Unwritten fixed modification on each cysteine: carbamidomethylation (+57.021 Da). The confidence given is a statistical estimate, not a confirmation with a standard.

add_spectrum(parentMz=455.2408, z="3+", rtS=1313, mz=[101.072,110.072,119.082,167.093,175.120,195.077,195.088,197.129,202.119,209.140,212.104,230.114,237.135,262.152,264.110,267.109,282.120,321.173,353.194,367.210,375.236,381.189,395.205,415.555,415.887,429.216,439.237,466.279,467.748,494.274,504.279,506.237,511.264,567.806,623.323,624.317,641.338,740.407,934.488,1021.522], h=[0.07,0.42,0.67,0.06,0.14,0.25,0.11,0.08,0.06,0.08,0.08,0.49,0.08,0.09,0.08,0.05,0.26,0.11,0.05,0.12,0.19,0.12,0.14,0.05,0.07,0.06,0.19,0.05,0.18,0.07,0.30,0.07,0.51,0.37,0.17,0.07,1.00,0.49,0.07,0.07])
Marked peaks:
- 175.120: y1+ +R
- 262.152: y2+ +S
- 375.236: y3+ +L
- 504.279: y4+ +E
- 641.338: y5+ +H
- 321.173: y5++
- 740.407: y6+ +V
- 439.237: y7++ +H
- 934.488: y8+ +G
- 467.748: y8++
- 1021.522: y9+ +S
- 511.264: y9++
- 567.806: y10++ +I
- 230.114: b2+ +TQ
- 624.317: b6+
- 623.323: y5-H2O+
- 212.104: b2-H2O+
- 202.119: a2+
- 167.093: int GH-CO
- 195.088: int GH
- 209.140: int HV-CO
- 237.135: int HV
- 264.110: int SGH-H2O
- 267.109: int HE
- 282.120: int SGH
- 381.189: int SGHV
- 395.205: int ISGH
- 101.072: Q immonium
- 110.072: H immonium
Assignment: TQISGHVHELSR
Confidence in the match: near certain
Mods: none
Molecular formula: C57H94N20O19
Calculated monoisotopic mass: 1362.7004 Da
Error: +0.1 ppm
Share of listed intensity explained: 80%
Backbone bonds with an ion: 10 of 11
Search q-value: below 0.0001
Taxon: Dicentrarchus labrax

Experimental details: Taxon: Dicentrarchus labrax. Experimental condition: material: liver; time: 85 days of feeding. The enzyme used for digestion was trypsin. What were the spectra measured on? Q Exactive.